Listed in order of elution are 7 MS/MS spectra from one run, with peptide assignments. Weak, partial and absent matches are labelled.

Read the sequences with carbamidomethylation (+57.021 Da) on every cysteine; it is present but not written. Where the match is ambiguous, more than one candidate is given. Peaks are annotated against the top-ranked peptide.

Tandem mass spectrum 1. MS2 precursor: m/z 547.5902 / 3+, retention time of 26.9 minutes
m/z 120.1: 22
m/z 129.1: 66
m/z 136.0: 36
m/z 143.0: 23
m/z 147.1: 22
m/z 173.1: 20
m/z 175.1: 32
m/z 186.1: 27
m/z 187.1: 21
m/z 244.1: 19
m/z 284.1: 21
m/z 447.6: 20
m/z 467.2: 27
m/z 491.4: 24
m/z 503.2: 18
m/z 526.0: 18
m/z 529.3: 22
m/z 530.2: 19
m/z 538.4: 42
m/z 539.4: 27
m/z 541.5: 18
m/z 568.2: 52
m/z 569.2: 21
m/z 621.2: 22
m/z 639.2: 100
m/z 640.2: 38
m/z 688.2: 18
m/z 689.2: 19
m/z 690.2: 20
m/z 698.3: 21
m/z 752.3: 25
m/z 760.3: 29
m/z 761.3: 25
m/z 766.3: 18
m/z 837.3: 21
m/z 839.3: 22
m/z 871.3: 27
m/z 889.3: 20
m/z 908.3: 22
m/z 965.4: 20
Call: no reliable match
Neutral mass: 1639.749 Da

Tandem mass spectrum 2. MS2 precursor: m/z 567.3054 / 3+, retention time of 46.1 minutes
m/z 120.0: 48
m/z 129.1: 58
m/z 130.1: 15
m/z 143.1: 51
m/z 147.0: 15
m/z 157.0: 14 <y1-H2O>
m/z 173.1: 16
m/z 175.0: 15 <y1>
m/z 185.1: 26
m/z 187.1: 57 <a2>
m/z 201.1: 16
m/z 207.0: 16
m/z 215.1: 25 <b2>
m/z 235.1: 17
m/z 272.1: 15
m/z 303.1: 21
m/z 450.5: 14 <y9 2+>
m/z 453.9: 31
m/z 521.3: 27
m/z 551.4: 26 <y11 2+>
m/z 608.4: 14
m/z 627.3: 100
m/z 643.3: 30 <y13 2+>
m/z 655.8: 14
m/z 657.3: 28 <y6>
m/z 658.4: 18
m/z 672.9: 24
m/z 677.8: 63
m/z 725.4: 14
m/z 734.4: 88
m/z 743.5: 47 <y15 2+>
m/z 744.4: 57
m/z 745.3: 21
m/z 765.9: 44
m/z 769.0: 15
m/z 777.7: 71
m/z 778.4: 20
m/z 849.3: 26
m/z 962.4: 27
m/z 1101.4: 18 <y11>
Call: TLSIAISDGGKPDNVGR
Reliability: 90%
Mods: none
Bonds covered: 6 of 16
Neutral mass: 1698.894 Da
Residues whose order the peaks leave open: T1-L2, S3-I4, A5-I6, S7-D8, G9-K11, P12-G16

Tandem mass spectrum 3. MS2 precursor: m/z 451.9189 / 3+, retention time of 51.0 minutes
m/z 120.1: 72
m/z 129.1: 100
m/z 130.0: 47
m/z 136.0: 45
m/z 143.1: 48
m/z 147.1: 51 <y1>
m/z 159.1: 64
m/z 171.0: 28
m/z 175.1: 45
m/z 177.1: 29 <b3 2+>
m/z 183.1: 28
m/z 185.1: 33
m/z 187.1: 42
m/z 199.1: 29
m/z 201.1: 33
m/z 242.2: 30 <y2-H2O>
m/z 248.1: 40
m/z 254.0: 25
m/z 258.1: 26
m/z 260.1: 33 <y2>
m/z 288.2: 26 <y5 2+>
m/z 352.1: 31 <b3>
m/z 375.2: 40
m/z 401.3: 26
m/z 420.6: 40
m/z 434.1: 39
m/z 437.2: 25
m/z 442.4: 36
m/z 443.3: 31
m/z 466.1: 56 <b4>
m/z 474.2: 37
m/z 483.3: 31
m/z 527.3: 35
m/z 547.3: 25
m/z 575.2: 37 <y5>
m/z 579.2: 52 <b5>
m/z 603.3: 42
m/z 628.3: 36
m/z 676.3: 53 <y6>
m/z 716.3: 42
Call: DHVNIVTDTVLK
Reliability: 95%
Mods: none
Bonds covered: 7 of 11
Neutral mass: 1352.735 Da
Residues whose order the peaks leave open: D1-V3, D8-V10

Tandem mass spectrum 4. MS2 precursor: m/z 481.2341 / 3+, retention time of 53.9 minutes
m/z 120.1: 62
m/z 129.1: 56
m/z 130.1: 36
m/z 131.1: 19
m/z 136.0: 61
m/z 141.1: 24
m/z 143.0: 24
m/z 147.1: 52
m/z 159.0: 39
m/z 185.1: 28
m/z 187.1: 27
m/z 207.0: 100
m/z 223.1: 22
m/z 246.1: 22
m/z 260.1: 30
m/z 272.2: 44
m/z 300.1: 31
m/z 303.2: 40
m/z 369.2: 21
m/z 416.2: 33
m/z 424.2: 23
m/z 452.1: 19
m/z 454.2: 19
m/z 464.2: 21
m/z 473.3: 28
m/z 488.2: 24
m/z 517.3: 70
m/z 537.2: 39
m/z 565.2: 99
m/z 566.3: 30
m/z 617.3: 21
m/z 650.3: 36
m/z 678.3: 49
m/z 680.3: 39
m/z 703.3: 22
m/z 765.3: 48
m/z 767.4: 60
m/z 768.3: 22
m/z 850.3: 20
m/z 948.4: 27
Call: no reliable match
Neutral mass: 1440.680 Da

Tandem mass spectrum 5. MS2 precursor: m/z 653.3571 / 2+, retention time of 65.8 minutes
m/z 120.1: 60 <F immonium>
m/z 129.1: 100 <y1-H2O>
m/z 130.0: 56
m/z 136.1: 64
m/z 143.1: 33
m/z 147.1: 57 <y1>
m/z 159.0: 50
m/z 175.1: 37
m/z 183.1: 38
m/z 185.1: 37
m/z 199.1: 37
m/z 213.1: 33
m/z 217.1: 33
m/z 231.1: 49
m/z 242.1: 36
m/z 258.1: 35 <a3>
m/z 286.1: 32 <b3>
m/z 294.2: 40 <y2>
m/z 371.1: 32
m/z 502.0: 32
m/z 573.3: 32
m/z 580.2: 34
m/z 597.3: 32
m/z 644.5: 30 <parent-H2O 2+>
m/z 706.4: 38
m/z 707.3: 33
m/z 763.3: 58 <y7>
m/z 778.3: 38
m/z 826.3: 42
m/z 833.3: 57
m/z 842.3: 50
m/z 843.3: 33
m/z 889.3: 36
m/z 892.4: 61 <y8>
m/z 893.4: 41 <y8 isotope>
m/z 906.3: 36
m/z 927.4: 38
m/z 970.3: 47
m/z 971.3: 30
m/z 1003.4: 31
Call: GDLQETGLVVFK
Reliability: 90%
Mods: none
Bonds covered: 5 of 11
Neutral mass: 1304.700 Da
Residues whose order the peaks leave open: G1-L3, T6-V10

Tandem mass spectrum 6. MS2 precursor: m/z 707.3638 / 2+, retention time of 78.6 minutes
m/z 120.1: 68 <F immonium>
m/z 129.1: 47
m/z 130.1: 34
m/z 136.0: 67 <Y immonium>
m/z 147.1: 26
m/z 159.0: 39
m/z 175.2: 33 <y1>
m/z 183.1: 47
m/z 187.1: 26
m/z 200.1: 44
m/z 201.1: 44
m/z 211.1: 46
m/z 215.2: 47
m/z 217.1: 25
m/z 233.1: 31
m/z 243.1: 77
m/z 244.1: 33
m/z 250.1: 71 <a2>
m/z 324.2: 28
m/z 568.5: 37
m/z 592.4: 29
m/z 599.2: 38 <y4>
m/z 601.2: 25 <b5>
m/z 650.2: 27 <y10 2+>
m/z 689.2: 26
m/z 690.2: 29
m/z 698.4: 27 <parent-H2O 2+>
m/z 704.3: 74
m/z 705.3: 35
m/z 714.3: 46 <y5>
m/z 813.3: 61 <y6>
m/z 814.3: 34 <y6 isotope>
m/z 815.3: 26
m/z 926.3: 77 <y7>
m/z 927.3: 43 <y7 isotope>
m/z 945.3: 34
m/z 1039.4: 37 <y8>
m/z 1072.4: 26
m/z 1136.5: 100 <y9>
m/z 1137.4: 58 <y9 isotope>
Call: NYPLLVDFYNR
Reliability: 99%
Mods: none
Bonds covered: 8 of 10
Neutral mass: 1412.713 Da
Residues whose order the peaks leave open: F8-N10

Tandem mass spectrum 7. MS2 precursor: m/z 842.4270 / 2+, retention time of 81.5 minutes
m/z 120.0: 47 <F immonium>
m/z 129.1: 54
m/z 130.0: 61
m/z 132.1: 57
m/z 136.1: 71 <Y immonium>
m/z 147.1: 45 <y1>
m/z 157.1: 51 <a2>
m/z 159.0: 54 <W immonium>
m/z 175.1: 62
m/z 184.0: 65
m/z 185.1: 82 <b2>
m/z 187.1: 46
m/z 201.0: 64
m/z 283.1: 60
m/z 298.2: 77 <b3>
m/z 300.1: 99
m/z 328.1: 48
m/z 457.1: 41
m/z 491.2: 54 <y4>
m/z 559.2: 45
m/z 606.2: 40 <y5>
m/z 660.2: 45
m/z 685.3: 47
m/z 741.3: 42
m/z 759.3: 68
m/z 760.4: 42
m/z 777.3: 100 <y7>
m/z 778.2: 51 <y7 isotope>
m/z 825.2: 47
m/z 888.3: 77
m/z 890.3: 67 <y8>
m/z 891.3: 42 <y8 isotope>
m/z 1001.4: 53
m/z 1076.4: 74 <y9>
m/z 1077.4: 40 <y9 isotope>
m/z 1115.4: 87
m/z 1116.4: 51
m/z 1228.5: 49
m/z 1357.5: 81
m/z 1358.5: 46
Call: AIIYFWIGNDSEQK
Reliability: 95%
Mods: none
Bonds covered: 8 of 13
Neutral mass: 1682.839 Da
Residues whose order the peaks leave open: A1-I2, Y4-F5, G8-N9, S11-Q13

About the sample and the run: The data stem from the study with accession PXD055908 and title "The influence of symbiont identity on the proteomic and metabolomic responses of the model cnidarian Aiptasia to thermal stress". The sample originates from Exaiptasia diaphana. Experimental condition: material: host tissue fraction (symbionts removed). Enzyme used for proteolysis: trypsin. Tandem mass spectra were obtained on Orbitrap Fusion Lumos by means of HCD fragmentation. Fragment m/z values are accurate only to about 0.5.